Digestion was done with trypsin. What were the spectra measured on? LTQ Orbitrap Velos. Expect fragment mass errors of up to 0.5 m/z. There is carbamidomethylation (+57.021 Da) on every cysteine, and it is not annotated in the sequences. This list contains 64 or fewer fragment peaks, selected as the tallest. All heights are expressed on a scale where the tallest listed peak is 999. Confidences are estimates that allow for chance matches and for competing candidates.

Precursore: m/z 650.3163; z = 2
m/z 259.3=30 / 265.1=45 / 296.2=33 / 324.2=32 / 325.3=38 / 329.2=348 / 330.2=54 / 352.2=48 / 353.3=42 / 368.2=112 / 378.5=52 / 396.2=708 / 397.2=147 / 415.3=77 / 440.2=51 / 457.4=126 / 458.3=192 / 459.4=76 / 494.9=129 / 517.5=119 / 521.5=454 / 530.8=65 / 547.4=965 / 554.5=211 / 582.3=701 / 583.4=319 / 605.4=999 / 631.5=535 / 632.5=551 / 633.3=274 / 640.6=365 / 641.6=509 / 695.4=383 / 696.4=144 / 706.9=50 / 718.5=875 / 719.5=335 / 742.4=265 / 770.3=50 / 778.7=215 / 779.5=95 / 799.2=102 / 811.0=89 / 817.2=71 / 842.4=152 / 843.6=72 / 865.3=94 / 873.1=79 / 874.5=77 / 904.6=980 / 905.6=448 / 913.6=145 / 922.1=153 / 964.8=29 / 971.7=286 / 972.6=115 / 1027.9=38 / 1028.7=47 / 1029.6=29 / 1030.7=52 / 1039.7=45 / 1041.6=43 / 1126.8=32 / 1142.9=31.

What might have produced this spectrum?
  [Gln->pyro-Glu]-QFHWLFEGPR, 0.99

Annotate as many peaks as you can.
329.2 is y3, 368.2 is a3, 396.2 is b3, 397.2 is b3 isotope, 440.2 is y4-18, 458.3 is y4, 459.4 is y4 isotope, 521.5 is y8^2+, 582.3 is b4, 583.4 is b4 isotope, 605.4 is y5, 641.6 is precursor-18^2+, 695.4 is b5, 696.4 is b5 isotope, 718.5 is y6, 719.5 is y6 isotope, 842.4 is b6, 843.6 is b6 isotope, 904.6 is y7, 905.6 is y7 isotope, 1041.6 is y8

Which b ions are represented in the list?
b3, b4, b5 and b6.

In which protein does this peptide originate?
Glucose-1-phosphate adenylyltransferase (POPTR_008G195100, B9HM68, Populus trichocarpa), residues 202 to 211 (not unique: other genes encoding it, 1).